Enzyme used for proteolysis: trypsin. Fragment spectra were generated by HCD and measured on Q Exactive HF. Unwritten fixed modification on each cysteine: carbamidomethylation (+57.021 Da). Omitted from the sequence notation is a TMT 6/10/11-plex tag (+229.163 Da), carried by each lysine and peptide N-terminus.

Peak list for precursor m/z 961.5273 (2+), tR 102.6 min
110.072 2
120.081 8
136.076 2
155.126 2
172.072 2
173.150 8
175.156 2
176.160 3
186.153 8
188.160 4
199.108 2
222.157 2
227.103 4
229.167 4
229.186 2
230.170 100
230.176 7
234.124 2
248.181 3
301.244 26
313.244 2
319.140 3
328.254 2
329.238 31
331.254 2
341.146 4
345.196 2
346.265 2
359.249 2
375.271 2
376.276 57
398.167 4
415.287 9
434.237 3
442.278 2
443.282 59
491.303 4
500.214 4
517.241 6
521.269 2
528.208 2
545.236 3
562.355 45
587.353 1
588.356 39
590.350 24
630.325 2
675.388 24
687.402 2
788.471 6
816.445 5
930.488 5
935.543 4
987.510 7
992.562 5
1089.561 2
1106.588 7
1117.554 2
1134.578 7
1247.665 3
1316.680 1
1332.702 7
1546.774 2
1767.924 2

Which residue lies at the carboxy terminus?
Lysine (K).

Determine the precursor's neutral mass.
Computed: 1921.040 Da. Method: (m/z − 1.00728) × 2.

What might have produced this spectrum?
1. VNFPENGFLSPDK	99%

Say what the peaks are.
* 376.276 = y(1)
* 491.303 = y(2)
* 588.356 = y(3)
* 675.388 = y(4)
* 788.471 = y(5)
* 935.543 = y(6)
* 992.562 = y(7)
* 1332.702 = y(10)
* 329.238 = b(1)
* 443.282 = b(2)
* 590.350 = b(3)
* 687.402 = b(4)
* 816.445 = b(5)
* 930.488 = b(6)
* 987.510 = b(7)
* 1134.578 = b(8)
* 1247.665 = b(9)
* 1546.774 = b(12)
* 359.249 = y(1)-NH3
* 1117.554 = b(8)-NH3
* 1316.680 = b(10)-H2O
* 301.244 = a(1)
* 415.287 = a(2)
* 562.355 = a(3)
* 1106.588 = a(8)
* 172.072 = int NG
* 199.108 = int PE-CO
* 227.103 = int PE
* 319.140 = int NGF
* 341.146 = int PEN
* 398.167 = int PENG
* 545.236 = int PENGF
* 120.081 = imm F
* 230.170 = cleaved tag

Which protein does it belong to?
DnaJ homolog subfamily A member 1 (DNAJA1, P31689), residues 326 to 338.

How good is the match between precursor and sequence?
The expected m/z is 961.5248, making the error +2.6 ppm.